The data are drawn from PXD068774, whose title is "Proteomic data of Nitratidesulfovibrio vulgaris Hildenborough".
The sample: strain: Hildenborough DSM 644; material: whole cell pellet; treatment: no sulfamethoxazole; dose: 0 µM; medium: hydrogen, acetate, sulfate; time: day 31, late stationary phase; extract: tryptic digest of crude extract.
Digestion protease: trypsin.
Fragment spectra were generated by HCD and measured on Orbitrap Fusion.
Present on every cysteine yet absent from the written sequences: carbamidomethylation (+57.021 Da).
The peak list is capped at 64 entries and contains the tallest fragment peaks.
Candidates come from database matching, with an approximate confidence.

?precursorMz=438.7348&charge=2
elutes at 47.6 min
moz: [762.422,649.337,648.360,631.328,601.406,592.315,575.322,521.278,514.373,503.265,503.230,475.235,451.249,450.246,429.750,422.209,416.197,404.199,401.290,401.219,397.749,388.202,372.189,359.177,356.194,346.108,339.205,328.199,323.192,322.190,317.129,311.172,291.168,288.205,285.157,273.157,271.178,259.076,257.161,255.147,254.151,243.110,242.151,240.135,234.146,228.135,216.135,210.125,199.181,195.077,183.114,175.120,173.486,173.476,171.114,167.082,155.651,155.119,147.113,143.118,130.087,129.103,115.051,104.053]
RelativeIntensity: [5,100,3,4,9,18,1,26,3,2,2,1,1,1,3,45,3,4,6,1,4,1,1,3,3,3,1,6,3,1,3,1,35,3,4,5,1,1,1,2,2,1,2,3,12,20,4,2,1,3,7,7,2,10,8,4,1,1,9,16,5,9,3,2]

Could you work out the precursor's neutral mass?
Using (m/z − 1.00728) × 2, the mass is 875.455 Da.

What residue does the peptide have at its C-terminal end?
The residue is lysine (K).

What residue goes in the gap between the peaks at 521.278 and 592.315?
Peak-to-peak difference 71.037; matches alanine (A), residue mass 71.037.

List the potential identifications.
GGLGAVMGSK
Probability correct: 0.99

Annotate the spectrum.
649.337 = y7, 422.209 = y4, 291.168 = y3, 521.278 = y5, 228.135 = b3, 592.315 = y6, 143.118 = int. GL-28, 234.146 = y2, 129.103 = y1-18, 147.113 = y1, 171.114 = int. GL, 328.199 = a5, 762.422 = y8, 130.087 = y1-17, 273.157 = y3-18, 631.328 = y7-18, 216.135 = y2-18, 285.157 = b4, 404.199 = y4-18, 115.051 = b2, 356.194 = b5, 359.177 = int. GAVM, 503.265 = y5-18, 210.125 = b3-18, 104.053 = M immonium, 242.151 = int. LGA, 257.161 = a4, 401.219 = y9-18^2

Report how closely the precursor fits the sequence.
Error +1.8 ppm vs. calculated m/z 438.7340.